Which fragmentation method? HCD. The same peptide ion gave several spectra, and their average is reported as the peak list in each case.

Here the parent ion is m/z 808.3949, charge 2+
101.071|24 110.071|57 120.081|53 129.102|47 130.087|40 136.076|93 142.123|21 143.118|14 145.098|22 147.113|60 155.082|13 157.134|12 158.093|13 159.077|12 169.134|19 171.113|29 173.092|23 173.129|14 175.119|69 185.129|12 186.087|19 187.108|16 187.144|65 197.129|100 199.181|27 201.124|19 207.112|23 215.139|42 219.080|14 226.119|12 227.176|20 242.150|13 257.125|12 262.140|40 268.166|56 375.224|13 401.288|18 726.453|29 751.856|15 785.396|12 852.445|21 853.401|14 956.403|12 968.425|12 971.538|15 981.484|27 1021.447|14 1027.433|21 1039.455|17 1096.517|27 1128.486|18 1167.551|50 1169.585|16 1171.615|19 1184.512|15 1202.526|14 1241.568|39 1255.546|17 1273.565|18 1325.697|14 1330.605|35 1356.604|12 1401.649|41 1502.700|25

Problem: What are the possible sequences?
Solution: ITAYADELLNDLDK with a sodium ion in place of a proton (+21.982 Da); the site is not settled (firm)

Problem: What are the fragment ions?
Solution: y1-H2O 129.10, y1-NH3 130.09, imm Y 136.08, int TA-CO 145.10, y1 147.11, int TA-H2O 155.08, int TA 173.09, a2 187.14, b2-H2O 197.13, int LL-CO 199.18, b2 215.14, int LL 227.18, y2 262.14, b3-H2O 268.17, y3 375.22, y13²⁺ 751.86, y7 852.45, y8 981.48, y9 1096.52, y10 1167.55, b11 1241.57, y11 1330.61, y12 1401.65, y13 1502.70

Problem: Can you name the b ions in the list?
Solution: b2 and b11.

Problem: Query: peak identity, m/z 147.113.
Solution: m/z 147.113 is due to y1, that is, the last residue (K), charge 1+.

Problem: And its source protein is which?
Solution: Leucine--tRNA ligase (leuS, P07813), residues 195 to 208.

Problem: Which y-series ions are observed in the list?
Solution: y1, y2, y3, y7, y8, y9, y10, y11, y12 and y13.